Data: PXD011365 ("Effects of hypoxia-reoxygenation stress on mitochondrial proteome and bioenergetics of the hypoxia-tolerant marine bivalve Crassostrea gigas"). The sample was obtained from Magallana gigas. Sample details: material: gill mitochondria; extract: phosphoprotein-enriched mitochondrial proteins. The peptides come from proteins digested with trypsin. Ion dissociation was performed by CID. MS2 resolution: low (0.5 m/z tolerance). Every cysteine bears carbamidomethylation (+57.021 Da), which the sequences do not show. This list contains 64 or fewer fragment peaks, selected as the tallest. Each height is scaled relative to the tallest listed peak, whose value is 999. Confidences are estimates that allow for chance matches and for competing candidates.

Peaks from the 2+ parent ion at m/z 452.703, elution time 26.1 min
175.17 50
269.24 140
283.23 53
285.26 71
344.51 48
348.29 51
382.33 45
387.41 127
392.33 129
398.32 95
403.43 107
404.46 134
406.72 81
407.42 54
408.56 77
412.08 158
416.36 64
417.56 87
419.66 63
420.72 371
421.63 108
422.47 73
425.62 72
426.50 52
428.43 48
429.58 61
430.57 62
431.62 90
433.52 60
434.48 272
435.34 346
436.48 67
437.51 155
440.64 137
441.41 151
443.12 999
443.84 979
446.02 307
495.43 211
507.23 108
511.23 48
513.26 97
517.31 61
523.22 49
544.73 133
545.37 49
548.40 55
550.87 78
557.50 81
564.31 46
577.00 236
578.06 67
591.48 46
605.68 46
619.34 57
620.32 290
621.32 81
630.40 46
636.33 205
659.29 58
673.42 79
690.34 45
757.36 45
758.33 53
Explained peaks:
392.33  y3
507.23  y4
620.32  y5
757.36  y6
285.26  b2
398.32  b3
513.26  b4
758.33  b6
443.84  p-H2O++
621.32  y5 13C
Assignment: M(ox)HLDMNK - 0.60; alternatively MHLDM(ox)NK - 0.35
The peaks do not settle the modification site.
Source protein: NADH dehydrogenase [ubiquinone] 1 alpha subcomplex subunit 4 (A0A8W8ND54)
Location: 1-7
Protein's organism: Magallana gigas
Precursor neutral mass: 903.391 Da